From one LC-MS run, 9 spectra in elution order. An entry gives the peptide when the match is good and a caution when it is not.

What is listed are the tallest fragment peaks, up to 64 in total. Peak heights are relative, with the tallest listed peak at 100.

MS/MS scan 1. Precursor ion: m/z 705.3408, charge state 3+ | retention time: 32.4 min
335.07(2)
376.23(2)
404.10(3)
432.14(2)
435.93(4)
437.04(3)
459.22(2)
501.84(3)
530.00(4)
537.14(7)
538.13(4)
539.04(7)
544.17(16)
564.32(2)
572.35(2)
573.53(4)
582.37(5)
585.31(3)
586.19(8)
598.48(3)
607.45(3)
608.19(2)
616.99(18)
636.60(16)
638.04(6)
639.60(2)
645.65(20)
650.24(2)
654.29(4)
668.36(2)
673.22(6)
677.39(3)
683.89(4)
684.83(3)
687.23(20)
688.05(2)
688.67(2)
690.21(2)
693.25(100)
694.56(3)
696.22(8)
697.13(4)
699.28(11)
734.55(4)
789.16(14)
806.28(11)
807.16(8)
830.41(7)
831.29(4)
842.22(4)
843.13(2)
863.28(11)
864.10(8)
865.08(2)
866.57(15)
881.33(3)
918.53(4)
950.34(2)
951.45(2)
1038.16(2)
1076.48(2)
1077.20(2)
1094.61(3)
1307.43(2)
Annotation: 335.07: y2 +C[Carbamidomethyl]R; 435.93: y3 +T; 537.14: y4 +T; 638.04: y5 +T; 806.28: y7 +PA; 863.28: y8 +G; 950.34: y9 +S; 842.22: y18²⁺; 687.23: b5; 1076.48: b10; 1307.43: b13 +SSG; 654.29: b13²⁺; 830.41: b17-H2O²⁺; 645.65: b13-H2O²⁺ or b13-NH3²⁺; 789.16: b16²⁺ or y7-NH3; 699.28: prec-H2O³⁺; 688.05: b5 13C
Ranking:
#1 [TMT6plex]-AELGSGSSTGSSGPATTTC[Carbamidomethyl]R via the M+1 peak (0.99)
Modified residues: a TMT 6/10/11-plex tag on the N-terminus and carbamidomethylation on C19; Explained intensity: 29%; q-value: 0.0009; Source protein: High affinity cAMP-specific and IBMX-insensitive 3',5'-cyclic phosphodiesterase 8B (Pde8b, E9Q4S1)

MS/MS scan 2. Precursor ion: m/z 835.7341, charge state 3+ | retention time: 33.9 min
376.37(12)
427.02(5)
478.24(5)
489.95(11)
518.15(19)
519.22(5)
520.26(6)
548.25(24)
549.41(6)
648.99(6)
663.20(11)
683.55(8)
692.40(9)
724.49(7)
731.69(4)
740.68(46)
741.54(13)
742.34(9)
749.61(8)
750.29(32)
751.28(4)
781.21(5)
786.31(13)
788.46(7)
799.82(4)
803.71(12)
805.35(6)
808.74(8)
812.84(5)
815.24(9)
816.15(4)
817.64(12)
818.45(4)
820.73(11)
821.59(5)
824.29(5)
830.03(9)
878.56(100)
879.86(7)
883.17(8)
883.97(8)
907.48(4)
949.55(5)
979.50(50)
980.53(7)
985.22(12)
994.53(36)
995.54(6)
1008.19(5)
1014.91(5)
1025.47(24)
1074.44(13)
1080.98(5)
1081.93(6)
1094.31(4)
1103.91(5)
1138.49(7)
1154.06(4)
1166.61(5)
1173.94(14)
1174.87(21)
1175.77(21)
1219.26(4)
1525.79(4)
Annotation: 376.37: y1 +K[TMT6plex]; 548.25: y3 +AT; 663.20: y4 +D; 750.29: y5 +S; 1025.47: y7 +C[Carbamidomethyl]D; 1525.79: y12; 994.53: y17²⁺; 1074.44: y18²⁺ +C[Carbamidomethyl]; 518.15: b3 +[TMT6plex]-AGC[Carbamidomethyl]; 883.17: b7; 683.55: b12²⁺; 740.68: b13²⁺ +N[Deamidated]; 820.73: b14²⁺ +C[Carbamidomethyl]; 878.56: b15²⁺ +D; 979.50: b17²⁺ +SD; 1014.91: b18²⁺ +A; 830.03: prec-H2O³⁺; 519.22: b3 13C; 549.41: y3 13C
Ranking:
#1 [TMT6plex]-AGC[Carbamidomethyl]PPGNPTAGRN[Deamidated]C[Carbamidomethyl]DSDATK[TMT6plex] (0.98)
Modified residues: a TMT 6/10/11-plex tag on the N-terminus, carbamidomethylation on C3, deamidation on N13, carbamidomethylation on C14 and a TMT 6/10/11-plex tag on K20; Precursor mass error: +0.6 ppm; Explained intensity: 55%; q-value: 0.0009; Source protein: Tryptophan--tRNA ligase, cytoplasmic (Wars1, P32921)

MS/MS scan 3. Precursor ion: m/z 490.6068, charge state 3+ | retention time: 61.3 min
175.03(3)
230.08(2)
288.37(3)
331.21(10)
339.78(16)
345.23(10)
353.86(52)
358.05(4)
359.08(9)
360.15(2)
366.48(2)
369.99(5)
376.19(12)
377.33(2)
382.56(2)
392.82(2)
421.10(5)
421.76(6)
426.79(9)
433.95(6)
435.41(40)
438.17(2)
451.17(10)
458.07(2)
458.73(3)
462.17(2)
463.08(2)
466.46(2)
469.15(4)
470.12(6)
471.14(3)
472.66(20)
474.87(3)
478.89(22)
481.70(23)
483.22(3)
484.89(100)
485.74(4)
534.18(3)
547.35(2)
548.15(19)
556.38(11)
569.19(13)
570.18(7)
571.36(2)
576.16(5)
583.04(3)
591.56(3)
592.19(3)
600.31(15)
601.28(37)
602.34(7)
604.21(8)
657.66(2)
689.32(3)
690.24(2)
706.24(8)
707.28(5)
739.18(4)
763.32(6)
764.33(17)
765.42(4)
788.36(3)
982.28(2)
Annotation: 175.03: y1 +R; 359.08: y3 +AL; 601.28: y5 +LQ[Deamidated]; 764.33: y6 +Y; 451.17: y7²⁺ +H; 358.05: b1 +[TMT6plex]-Q; 569.19: b3 +PN; 706.24: b4 +H; 353.86: b4²⁺; 435.41: b5²⁺ +Y; 556.38: b7²⁺ +LQ[Deamidated]; 470.12: y4-H2O; 689.32: b4-NH3; 484.89: prec-H2O³⁺; 360.15: y3 13C; 602.34: y5 13C; 707.28: b4 13C; 765.42: y6 13C
Ranking:
#1 [TMT6plex]-QPNHYLQ[Deamidated]ALR (0.75)
#2 [TMT6plex]-QPN[Deamidated]HYLQALR (0.15)
Localization is not certain.

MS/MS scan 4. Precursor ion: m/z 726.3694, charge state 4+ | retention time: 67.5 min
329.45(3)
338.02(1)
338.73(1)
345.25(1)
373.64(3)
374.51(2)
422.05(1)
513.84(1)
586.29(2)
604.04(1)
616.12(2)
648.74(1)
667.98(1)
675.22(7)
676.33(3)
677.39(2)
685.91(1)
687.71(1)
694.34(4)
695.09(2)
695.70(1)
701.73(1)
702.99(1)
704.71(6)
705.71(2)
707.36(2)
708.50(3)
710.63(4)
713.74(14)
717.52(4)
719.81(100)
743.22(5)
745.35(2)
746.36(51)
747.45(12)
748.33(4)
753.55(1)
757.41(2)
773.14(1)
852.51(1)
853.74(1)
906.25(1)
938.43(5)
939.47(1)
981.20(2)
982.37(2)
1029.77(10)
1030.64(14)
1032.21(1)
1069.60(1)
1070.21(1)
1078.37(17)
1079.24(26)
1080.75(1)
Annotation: 1029.77: y19²⁺; 1078.37: y20²⁺ +P; 719.81: y20³⁺; 743.22: y21³⁺ +A; 675.22: b5; 746.36: b6 +A; 586.29: b4-H2O; 713.74: y20-H2O³⁺ or y20-NH3³⁺; 676.33: b5 13C; 747.45: b6 13C
Ranking:
#1 [TMT6plex]-SVTSAAPPSPATTHQHSLEEPSN[Deamidated]GIR via the M+1 peak (0.40)

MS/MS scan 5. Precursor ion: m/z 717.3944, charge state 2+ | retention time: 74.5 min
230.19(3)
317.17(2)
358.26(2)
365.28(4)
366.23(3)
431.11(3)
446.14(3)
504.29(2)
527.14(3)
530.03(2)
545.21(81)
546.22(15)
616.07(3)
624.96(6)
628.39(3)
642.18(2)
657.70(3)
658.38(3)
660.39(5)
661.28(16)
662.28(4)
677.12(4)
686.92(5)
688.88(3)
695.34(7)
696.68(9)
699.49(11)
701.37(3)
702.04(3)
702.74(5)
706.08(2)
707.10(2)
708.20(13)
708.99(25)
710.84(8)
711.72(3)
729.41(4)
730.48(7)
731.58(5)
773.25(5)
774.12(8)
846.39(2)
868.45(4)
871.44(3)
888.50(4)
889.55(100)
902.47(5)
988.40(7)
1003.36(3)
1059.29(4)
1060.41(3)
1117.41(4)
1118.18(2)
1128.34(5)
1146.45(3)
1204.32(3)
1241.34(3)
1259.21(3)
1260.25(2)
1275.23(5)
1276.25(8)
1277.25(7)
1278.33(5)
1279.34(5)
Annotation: 446.14: y4; 545.21: y5 +V; 660.39: y6 +D; 773.25: y7 +I; 902.47: y8 +E; 1003.36: y9 +T; 1117.41: y10 +N; 317.17: b1 +[TMT6plex]-S; 431.11: b2 +N; 661.28: b4 +TE; 889.55: b6 +ID; 988.40: b7 +V; 1146.45: b9 +AS; 527.14: y5-H2O; 642.18: y6-H2O; 871.44: b6-H2O; 504.29: a3; 708.20: prec-H2O²⁺; 546.22: y5 13C; 662.28: b4 13C
Ranking:
#1 [TMT6plex]-SNTEIDVASLR (0.99)
Modified residues: a TMT 6/10/11-plex tag on the N-terminus; Precursor mass error: +1.2 ppm; Explained intensity: 57%; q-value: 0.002

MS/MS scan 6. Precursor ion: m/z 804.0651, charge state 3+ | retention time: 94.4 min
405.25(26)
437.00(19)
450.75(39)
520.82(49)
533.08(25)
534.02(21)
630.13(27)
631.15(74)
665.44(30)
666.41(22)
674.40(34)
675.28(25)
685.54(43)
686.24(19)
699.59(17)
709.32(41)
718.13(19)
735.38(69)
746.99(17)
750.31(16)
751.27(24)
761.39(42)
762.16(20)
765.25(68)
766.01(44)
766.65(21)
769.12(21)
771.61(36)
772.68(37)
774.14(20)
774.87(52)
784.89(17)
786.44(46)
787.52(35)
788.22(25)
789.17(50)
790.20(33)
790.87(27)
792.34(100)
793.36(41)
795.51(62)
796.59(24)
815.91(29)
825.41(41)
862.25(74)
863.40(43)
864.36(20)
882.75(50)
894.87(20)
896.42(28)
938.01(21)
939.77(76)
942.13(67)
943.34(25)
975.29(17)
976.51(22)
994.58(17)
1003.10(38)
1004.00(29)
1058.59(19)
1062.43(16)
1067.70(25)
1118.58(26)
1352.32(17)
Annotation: 405.25: y3 +ETR; 533.08: y4 +Q; 761.39: y6 +DI; 862.25: y7 +T; 975.29: y8 +L; 1062.43: y9 +S; 450.75: b6²⁺; 1058.59: b8 +SA; 631.15: b10²⁺ +SD; 674.40: b11²⁺ +S; 718.13: b12²⁺ +S; 774.87: b13²⁺ +L; 882.75: b15²⁺ +TD; 1003.10: b17²⁺ +IQ; 1067.70: b18²⁺ +E; 735.38: b5-H2O; 815.91: b14-H2O²⁺; 863.40: y7 13C
Ranking:
#1 [TMT6plex]-SLHGEFSASDSSLTDIQETR via the M+1 peak (0.99)
Modified residues: a TMT 6/10/11-plex tag on the N-terminus; Explained intensity: 31%; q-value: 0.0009

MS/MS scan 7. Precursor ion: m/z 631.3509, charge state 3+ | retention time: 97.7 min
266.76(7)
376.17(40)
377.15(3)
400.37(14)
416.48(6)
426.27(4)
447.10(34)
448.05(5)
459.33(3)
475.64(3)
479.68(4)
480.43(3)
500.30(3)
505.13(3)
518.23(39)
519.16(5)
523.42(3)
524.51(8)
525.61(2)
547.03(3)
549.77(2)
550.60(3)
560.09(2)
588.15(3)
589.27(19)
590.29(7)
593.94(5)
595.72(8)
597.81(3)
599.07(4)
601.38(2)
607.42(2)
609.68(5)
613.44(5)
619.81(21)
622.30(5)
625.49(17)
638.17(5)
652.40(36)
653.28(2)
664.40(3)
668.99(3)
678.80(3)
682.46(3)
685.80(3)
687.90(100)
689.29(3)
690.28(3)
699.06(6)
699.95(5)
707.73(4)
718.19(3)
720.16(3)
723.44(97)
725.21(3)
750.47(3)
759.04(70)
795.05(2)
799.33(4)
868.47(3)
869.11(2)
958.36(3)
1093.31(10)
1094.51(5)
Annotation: 376.17: y1 +K[TMT6plex]; 447.10: y2 +A; 518.23: y3 +A; 799.33: y6 +PLA; 400.37: y6²⁺; 426.27: b2 +[TMT6plex]-PV; 1093.31: b7; 595.72: b8²⁺ +P; 687.90: b10²⁺ +LA; 723.44: b11²⁺ +A; 759.04: b12²⁺ +A; 589.27: y4 or b3; 652.40: y10²⁺ or b9²⁺; 625.49: prec-H2O³⁺; 377.15: y1 13C; 448.05: y2 13C; 519.16: y3 13C; 1094.51: b7 13C
Ranking:
#1 [TMT6plex]-PVYTQDC[Carbamidomethyl]PLAAAK[TMT6plex] (0.99)
Modified residues: a TMT 6/10/11-plex tag on the N-terminus, carbamidomethylation on C7 and a TMT 6/10/11-plex tag on K13; Precursor mass error: +1.6 ppm; Explained intensity: 74%; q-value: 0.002; Source protein: Alanine--tRNA ligase, cytoplasmic (Aars1, Q8BGQ7)

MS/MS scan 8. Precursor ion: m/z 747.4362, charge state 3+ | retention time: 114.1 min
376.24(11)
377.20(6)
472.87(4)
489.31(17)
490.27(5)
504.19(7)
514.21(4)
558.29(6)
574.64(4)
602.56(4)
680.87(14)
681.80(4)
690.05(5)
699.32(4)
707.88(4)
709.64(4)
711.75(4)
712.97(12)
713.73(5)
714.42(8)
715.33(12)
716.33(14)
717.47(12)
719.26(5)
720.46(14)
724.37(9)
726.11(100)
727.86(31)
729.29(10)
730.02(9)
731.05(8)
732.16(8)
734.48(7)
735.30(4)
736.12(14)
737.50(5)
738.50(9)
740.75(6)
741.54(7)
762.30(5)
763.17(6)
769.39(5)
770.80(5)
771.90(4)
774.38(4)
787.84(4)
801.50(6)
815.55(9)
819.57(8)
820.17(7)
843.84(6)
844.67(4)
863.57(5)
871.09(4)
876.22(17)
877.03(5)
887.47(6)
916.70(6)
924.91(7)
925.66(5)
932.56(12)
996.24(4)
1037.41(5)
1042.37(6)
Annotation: 376.24: y1 +K[TMT6plex]; 489.31: y2 +L; 602.56: y3 +L; 716.33: y4 +N; 815.55: y5 +V; 863.57: y13²⁺; 514.21: b2 +[TMT6plex]-RQ; 712.97: b10²⁺; 819.57: b12²⁺ +VN; 876.22: b13²⁺ +L; 932.56: b14²⁺ +L; 490.27: y2 13C
Ranking:
#1 [TMT6plex]-RQPPPETIM[Oxidation]EVNLLK[TMT6plex] via the M+1 peak (0.95)
Modified residues: a TMT 6/10/11-plex tag on the N-terminus, oxidation on M9 and a TMT 6/10/11-plex tag on K15; Explained intensity: 21%; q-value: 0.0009

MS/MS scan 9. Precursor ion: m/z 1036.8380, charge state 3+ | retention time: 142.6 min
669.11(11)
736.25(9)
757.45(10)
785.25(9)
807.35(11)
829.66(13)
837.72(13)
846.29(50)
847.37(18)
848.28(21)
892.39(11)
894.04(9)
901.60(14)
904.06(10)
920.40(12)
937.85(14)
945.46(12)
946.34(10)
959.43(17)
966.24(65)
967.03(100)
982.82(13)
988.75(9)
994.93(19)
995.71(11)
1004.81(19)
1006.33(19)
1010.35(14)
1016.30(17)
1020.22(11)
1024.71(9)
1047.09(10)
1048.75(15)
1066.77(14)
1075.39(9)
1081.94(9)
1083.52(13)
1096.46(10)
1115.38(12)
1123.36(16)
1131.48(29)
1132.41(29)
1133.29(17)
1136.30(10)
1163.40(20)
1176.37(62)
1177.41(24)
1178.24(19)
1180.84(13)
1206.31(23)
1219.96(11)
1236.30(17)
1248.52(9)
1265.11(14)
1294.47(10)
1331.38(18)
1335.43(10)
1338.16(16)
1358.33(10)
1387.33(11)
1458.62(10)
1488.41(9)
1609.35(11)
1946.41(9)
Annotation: 846.29: y8; 945.46: y9 +V; 966.24: y17²⁺; 1163.40: y20²⁺ +HQE; 1219.96: y21²⁺ +I; 1358.33: y23²⁺ +YL; 1176.37: b7; 807.35: b11²⁺; 1081.94: b15²⁺; 1131.48: b16²⁺ +V; 1265.11: b19²⁺ +PLG; 901.60: b5-H2O; 847.37: y8 13C; 1177.41: b7 13C
Ranking:
#1 [TMT6plex]-YYLIHQEPPENFQC[Carbamidomethyl]NVPLGMESGR via the M+1 peak (0.99)
Modified residues: a TMT 6/10/11-plex tag on the N-terminus and carbamidomethylation on C14; Explained intensity: 32%; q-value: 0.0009; Source protein: Neuropilin-2 (Nrp2, O35375)

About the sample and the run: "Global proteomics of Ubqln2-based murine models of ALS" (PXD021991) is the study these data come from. Species listed for the study: Homo sapiens and Mus musculus. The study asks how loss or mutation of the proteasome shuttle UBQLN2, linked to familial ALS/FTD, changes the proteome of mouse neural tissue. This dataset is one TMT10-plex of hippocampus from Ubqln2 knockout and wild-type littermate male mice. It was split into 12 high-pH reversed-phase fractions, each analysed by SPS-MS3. Recorded for this sample: material: hippocampus; tmt channels: Ubqln2 knockout and wild type littermates mixed; method: TMT10-plex SPS-MS3, Orbitrap Fusion; fraction: 9. For digestion, trypsin was used. These are CID spectra. Fragment masses are of low resolution, good to about 0.5 m/z.